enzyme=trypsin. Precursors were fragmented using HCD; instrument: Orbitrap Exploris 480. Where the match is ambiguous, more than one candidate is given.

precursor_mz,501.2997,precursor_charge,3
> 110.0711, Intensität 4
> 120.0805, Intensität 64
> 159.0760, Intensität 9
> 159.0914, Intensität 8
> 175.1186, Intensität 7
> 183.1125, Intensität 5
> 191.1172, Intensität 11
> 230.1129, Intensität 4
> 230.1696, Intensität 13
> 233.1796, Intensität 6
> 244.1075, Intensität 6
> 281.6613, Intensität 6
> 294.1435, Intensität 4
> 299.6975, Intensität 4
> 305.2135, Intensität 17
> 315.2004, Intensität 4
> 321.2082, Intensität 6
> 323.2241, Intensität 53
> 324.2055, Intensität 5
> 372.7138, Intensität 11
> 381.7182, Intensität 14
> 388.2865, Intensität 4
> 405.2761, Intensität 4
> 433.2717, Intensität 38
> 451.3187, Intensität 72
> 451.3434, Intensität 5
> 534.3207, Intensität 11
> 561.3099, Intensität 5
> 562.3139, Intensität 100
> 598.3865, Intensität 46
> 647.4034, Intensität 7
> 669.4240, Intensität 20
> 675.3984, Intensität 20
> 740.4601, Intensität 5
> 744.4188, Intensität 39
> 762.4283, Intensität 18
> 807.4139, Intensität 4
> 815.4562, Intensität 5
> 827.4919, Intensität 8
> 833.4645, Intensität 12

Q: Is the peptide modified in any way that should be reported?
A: Yes, this peptide carries a TMTpro tag on the N-terminus and a TMTpro tag on K8.

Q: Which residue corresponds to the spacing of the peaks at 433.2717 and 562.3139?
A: The gap amounts to 129.0422; the matching residue is glutamate (E) at residue mass 129.0426.

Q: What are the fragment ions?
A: 451.3187 -> y1 +K[+304.2071], 598.3865 -> y2 +F, 299.6975 -> y2^2+, 669.4240 -> y3 +A, 740.4601 -> y4 +A, 827.4919 -> y5 +S, 433.2717 -> b1 +[+304.2071]-Q, 562.3139 -> b2 +E, 675.3984 -> b3 +I, 762.4283 -> b4 +S, 833.4645 -> b5 +A, 744.4188 -> b4-18, 815.4562 -> b5-18, 405.2761 -> a1, 534.3207 -> a2, 647.4034 -> a3, 159.0760 -> internal-SA, 230.1129 -> internal-SAA, 120.0805 -> imm(F), 305.2135 -> tag ion

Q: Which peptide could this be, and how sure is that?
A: [+304.2071]-QEISAAFK[+304.2071]
Confidence in the match: confident, 99%
Could also be: none close